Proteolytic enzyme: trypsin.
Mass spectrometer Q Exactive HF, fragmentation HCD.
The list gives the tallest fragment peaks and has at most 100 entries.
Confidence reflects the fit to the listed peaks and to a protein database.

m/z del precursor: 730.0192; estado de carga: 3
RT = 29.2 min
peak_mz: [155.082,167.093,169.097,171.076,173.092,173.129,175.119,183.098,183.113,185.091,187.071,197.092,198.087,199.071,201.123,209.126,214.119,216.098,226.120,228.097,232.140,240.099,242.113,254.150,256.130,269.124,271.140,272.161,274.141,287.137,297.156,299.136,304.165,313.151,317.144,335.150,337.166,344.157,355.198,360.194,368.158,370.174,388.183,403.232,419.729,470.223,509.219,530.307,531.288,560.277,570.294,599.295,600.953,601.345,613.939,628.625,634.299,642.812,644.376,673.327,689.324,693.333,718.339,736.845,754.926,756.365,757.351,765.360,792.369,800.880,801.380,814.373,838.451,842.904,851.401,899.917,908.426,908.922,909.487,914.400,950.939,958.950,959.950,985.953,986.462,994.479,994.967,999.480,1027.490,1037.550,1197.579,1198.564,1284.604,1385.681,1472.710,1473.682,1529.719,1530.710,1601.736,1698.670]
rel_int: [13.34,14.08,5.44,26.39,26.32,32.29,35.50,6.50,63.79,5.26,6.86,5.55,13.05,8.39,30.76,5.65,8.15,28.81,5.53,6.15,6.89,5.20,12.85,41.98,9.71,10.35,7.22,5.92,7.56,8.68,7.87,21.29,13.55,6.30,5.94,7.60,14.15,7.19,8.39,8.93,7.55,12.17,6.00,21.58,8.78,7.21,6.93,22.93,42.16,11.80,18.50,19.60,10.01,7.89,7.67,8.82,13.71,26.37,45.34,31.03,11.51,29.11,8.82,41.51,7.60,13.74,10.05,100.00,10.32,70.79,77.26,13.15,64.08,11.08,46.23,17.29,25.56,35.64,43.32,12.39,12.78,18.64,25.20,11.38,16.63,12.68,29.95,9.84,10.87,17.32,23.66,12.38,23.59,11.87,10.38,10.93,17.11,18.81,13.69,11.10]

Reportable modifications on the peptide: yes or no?
Yep: carbamidomethylation on C12 and carbamidomethylation on H15.

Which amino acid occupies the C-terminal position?
Arginine, i.e. R.

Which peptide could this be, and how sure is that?
VTATNTAGSTSC[+57.0215]QAH[+57.0215]LQVER
Conf.: 90%
Also possible: n/a

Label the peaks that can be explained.
* 175.119 = y(1)
* 304.165 = y(2)
* 403.232 = y(3)
* 531.288 = y(4)
* 644.376 = y(5)
* 838.451 = y(6)
* 419.729 = y(6)²⁺
* 909.487 = y(7)
* 1037.550 = y(8)
* 1197.579 = y(9)
* 599.295 = y(9)²⁺
* 1284.604 = y(10)
* 642.812 = y(10)²⁺
* 1385.681 = y(11)
* 693.333 = y(11)²⁺
* 1472.710 = y(12)
* 736.845 = y(12)²⁺
* 1529.719 = y(13)
* 765.360 = y(13)²⁺
* 800.880 = y(14)²⁺
* 851.401 = y(15)²⁺
* 908.426 = y(16)²⁺
* 958.950 = y(17)²⁺
* 994.479 = y(18)²⁺
* 201.123 = b(2)
* 272.161 = b(3)
* 287.137 = y(2)-NH3
* 634.299 = y(10)-NH3²⁺
* 756.365 = y(13)-H2O²⁺
* 792.369 = y(14)-NH3²⁺
* 842.904 = y(15)-NH3²⁺
* 899.917 = y(16)-NH3²⁺
* 985.953 = y(18)-NH3²⁺
* 183.113 = b(2)-H2O
* 254.150 = b(3)-H2O
* 355.198 = b(4)-H2O
* 470.223 = b(5)-NH3
* 570.294 = b(6)-H2O
* 173.129 = a(2)
* 155.082 = internal TA-H2O
* 173.092 = internal TA
* 198.087 = internal TN-H2O
* 216.098 = internal TN
* 256.130 = internal TAT-H2O
* 274.141 = internal TAT
* 299.136 = internal TNT-H2O
* 317.144 = internal TNT
* 344.157 = internal NTAG
* 388.183 = internal TATN
* 801.380 = y(14)²⁺ 13C
* 908.922 = y(16)²⁺ 13C
* 986.462 = y(18)-NH3²⁺ 13C
* 1530.710 = y(13) 13C